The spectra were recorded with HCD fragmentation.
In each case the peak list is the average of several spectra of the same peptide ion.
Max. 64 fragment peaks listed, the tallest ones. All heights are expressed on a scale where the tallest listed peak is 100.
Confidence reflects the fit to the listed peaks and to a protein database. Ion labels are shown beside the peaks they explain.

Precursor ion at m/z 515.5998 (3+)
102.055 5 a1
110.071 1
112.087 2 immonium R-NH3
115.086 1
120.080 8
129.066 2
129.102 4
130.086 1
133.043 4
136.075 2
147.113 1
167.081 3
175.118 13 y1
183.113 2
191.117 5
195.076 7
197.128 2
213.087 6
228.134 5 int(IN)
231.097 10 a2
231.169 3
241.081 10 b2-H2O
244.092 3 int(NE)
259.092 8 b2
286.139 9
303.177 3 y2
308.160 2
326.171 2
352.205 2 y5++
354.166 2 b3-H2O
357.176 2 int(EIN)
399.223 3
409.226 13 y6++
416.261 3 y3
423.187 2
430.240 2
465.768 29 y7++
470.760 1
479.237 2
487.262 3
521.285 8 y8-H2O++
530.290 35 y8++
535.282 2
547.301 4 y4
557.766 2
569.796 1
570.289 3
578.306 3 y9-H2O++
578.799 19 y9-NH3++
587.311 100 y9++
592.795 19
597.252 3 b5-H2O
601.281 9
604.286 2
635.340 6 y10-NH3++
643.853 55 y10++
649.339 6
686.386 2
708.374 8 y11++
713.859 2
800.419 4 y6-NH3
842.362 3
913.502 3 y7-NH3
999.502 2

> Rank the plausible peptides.
EEINELNRMIQR (99%)